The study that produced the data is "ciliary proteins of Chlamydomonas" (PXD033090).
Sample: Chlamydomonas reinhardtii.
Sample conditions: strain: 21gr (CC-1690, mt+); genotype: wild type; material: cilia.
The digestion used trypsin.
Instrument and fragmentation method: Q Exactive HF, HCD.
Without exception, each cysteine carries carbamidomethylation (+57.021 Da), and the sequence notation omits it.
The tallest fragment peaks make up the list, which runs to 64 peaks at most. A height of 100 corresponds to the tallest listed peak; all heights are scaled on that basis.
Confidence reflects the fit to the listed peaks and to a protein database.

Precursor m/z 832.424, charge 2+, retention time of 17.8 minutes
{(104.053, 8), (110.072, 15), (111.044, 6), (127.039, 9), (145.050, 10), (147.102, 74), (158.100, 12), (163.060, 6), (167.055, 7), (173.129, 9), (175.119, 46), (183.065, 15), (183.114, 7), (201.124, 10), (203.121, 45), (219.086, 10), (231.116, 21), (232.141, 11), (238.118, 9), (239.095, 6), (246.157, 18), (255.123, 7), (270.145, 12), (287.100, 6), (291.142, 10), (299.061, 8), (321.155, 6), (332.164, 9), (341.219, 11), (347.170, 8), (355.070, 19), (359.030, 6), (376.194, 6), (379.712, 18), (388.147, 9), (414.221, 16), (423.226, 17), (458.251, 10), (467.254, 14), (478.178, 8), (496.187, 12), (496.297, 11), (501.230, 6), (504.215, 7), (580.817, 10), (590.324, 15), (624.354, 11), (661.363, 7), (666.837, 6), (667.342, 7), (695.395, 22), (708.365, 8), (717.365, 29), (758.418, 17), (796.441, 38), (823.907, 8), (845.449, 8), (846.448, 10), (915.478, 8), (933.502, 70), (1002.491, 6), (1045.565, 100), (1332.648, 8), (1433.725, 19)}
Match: MVTGDNIHTAQHIAR
Reliability: high, 99%
Formula: C69H114N24O22S; Matched intensity: 47%; Bonds covered: 10 of 14; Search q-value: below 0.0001
Marked peaks: 933.502 is y(8); 175.119 is y(1); 203.121 is a(2); 796.441 is y(7); 717.365 is y(13)^2; 695.395 is y(6); 231.116 is b(2); 1433.725 is y(13); 246.157 is y(2); 110.072 is Imm-H; 467.254 is y(8)^2; 624.354 is y(5); 496.297 is y(4); 458.251 is y(8)-H2O^2; 580.817 is y(10)^2; 201.124 is VT internal; 332.164 is b(3); 388.147 is TGDN internal; 173.129 is VT-CO internal; 823.907 is parent-NH3^2; 708.365 is y(13)-H2O^2; 104.053 is Imm-M; 183.114 is VT-H2O internal; 667.342 is y(12)^2 M+1; 504.215 is b(5); 287.100 is GDN internal; 666.837 is y(12)^2